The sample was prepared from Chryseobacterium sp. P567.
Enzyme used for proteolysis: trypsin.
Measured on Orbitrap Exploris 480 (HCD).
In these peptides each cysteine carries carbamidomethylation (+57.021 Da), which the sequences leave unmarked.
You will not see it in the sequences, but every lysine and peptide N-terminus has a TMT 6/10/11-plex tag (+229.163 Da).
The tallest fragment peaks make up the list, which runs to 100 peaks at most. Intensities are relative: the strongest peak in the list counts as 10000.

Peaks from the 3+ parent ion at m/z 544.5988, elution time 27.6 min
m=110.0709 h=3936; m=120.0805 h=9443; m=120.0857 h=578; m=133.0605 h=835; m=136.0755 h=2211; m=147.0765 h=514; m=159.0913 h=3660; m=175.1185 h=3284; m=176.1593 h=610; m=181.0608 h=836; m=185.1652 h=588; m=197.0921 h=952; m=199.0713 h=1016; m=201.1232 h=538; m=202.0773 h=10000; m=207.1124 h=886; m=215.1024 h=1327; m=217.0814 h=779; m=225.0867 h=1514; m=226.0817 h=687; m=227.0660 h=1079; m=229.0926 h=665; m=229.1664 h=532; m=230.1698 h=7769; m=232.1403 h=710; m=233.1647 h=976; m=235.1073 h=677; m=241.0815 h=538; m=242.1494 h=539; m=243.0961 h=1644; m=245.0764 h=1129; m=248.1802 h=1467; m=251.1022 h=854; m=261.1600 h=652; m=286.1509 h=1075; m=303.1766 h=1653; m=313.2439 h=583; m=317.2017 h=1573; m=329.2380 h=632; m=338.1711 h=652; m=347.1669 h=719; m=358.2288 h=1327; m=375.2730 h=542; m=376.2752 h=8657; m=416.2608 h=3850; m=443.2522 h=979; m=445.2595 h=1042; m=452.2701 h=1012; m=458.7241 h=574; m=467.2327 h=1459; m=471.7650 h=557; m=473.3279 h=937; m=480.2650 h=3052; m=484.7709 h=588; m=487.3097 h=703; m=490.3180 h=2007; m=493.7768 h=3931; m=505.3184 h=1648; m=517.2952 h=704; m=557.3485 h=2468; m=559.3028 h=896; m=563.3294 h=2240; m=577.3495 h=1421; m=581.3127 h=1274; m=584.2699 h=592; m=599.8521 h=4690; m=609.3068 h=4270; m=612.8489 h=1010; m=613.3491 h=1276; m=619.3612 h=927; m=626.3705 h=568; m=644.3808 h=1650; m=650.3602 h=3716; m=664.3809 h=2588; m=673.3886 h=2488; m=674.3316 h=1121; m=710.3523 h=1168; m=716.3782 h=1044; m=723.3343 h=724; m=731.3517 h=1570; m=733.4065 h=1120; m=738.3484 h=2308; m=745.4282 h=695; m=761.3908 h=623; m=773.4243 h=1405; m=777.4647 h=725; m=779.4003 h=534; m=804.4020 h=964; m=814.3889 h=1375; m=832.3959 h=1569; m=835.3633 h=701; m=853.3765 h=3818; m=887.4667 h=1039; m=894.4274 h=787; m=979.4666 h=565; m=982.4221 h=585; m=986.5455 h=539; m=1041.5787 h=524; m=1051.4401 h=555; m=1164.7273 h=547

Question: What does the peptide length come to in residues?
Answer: Peptide length = 11 residues.

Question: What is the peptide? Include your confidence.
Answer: SYEEDESFLQR [near certain]

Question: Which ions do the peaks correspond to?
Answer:
175.1185 y1
303.1766 y2
416.2608 y3
563.3294 y4
650.3602 y5
779.4003 y6
894.4274 y7
317.2017 b1
480.2650 b2
609.3068 b3
738.3484 b4
853.3765 b5
982.4221 b6
286.1509 y2-17
761.3908 y6-18
835.3633 b5-18
1051.4401 b7-18
452.2701 a2
581.3127 a3
710.3523 a4
120.0805 Imm-F
136.0755 Imm-Y
230.1698 whole tag

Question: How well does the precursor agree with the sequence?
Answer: The expected m/z is 544.5965, making the error +4.2 ppm.

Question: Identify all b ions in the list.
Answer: b1, b2, b3, b4, b5 and b6.

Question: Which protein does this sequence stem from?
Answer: UvrABC system protein A (AOB46_10965, A0A0N0ZUL7, Chryseobacterium indologenes), residues 218 to 228 (shared; other genes: 1).